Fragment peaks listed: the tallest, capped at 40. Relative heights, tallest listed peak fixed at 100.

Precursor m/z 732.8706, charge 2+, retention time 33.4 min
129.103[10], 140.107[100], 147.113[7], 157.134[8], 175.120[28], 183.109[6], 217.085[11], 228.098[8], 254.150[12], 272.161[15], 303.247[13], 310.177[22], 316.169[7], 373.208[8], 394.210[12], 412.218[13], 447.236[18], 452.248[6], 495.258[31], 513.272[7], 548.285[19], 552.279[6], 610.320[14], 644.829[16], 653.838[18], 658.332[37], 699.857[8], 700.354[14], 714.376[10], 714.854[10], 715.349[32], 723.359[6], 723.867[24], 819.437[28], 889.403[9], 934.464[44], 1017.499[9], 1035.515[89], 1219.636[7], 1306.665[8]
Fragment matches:
147.11  y1
310.18  y2
447.24  y3
548.29  y4
819.44  y6
934.46  y7
1035.52  y8
1219.64  y9
610.32  y9(2+)
1306.67  y10
653.84  y10(2+)
129.10  y1-H2O
1017.50  y8-H2O
644.83  y10-H2O(2+)
228.10  b3-H2O
412.22  b4-H2O
513.27  b5-H2O
723.87  prec-H2O(2+)
217.09  internal TD
254.15  internal SK(+56.03)-H2O
272.16  internal SK(+56.03)
373.21  internal TSK(+56.03)
Likeliest peptide: GTSK(+56.03)TDSK(+56.03)THYK (90%)
Theoretical neutral mass: 1463.7256 Da; Error: +0.7 ppm; Intensity explained: 54%; Cleavages seen: 9 of 11; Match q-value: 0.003; Source protein: Serine/arginine-rich splicing factor 10 (SRSF10, O75494); Protein positions: 207-218; Taxon: Homo sapiens; Measured neutral mass: 1463.727 Da

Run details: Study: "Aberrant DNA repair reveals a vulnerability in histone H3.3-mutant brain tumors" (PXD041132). In terms of species, the sample is from Homo sapiens. The sample: strain: U2OS; material: cells (histone gel bands from total extract). Protein cleavage by trypsin. The mass spectrometer used was Q Exactive HF, with HCD as the fragmentation method.